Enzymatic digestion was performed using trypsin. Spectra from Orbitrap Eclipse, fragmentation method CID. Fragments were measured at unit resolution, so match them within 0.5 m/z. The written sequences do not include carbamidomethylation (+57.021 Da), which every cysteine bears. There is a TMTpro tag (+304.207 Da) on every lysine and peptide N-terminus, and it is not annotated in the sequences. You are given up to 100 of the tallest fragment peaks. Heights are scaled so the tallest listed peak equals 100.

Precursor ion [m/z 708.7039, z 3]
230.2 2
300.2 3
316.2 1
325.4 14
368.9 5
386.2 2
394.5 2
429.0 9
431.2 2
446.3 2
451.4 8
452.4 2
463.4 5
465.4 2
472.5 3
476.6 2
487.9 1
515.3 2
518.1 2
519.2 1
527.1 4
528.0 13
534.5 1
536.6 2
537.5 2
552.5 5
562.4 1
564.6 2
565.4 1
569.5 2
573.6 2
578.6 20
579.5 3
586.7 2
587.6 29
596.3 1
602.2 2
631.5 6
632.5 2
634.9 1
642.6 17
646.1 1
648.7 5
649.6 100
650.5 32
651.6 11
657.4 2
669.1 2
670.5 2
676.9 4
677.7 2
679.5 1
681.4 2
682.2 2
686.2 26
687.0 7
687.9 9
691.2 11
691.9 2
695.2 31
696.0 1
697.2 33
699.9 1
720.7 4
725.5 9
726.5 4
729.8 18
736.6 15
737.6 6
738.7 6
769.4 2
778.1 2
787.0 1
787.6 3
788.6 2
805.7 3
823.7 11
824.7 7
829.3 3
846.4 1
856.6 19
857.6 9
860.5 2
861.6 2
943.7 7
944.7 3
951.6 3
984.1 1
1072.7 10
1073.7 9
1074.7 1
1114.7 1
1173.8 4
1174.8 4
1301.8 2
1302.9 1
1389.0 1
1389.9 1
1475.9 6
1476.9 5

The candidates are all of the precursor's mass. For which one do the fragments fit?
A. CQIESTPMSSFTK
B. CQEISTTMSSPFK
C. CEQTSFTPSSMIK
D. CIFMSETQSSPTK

Option: D; peptide: CIFMSETQSSPTK. Matched b and y ions stand at 5 for A, 4 for B, 8 for C and 22 for D.

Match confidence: almost certain
Marked peaks:
451.4: y1
552.5: y2
649.6: y3
325.4: y3^2
736.6: y4
368.9: y4^2
823.7: y5
951.6: y6
476.6: y6^2
527.1: y7^2
725.5: b3
856.6: b4
429.0: b4^2
943.7: b5
1072.7: b6
1173.8: b7
587.6: b7^2
695.2: b9^2
1475.9: b10
738.7: b10^2
631.5: y3-H2O
805.7: y5-H2O
518.1: y7-H2O^2
528.0: b6-H2O^2
642.6: b8-H2O^2
686.2: b9-H2O^2
729.8: b10-H2O^2
578.6: b2 or b7-H2O^2
452.4: y1 13C
632.5: y3-H2O 13C
650.5: y3 13C
726.5: b3 13C
737.6: y4 13C
824.7: y5 13C
857.6: b4 13C
944.7: b5 13C
1073.7: b6 13C
1174.8: b7 13C
1476.9: b10 13C